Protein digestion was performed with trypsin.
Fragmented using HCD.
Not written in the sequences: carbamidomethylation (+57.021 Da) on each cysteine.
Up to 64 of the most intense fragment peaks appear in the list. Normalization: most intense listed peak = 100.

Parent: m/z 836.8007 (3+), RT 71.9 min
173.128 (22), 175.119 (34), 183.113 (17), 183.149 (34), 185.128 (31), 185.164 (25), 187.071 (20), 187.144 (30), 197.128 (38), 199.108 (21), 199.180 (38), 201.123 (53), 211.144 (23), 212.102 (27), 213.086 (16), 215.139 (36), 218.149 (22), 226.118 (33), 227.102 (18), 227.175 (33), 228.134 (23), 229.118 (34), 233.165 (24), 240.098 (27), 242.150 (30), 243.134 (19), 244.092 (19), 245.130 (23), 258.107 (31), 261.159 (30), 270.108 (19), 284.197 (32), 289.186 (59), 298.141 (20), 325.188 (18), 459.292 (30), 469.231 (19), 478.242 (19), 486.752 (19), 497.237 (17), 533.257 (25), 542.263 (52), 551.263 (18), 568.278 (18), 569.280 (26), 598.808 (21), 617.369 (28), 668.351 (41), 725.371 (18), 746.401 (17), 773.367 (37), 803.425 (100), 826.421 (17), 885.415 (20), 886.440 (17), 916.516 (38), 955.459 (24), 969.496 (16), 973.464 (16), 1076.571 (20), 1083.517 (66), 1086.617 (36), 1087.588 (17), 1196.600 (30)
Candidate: LGHNFVGTEQILLGLIGEGTGIAAK
Conf.: 0.99
PTMs: none
Theoretical neutral mass: 2507.3748 Da
Intensity explained: 57%
Bond coverage: 15 of 24
Order not fixed by the main ion series: L1-F5, G14-L15, G19-T20, G21-I22, A24-K25
Explained peaks: int. IA = 185.128 | int. GE = 187.071 | int. IL-CO = 199.180 | y2-NH3 = 201.123 | y2 = 218.149 | int. IL = 227.175 | int. EQ-H2O = 240.098 | int. QI = 242.150 | int. GEG = 244.092 | int. EQ = 258.107 | int. LLG = 284.197 | y3 = 289.186 | y5 = 459.292 | b9-H2O 2+ = 469.231 | b9 2+ = 478.242 | b10-H2O 2+ = 533.257 | b10 2+ = 542.263 | b5-H2O = 551.263 | b5 = 569.280 | b11 2+ = 598.808 | y7 = 617.369 | b6 = 668.351 | b7 = 725.371 | y8 = 746.401 | y9 = 803.425 | b8 = 826.421 | y10 = 916.516 | b9 = 955.459 | b10 = 1083.517 | y12 = 1086.617 | b11 = 1196.600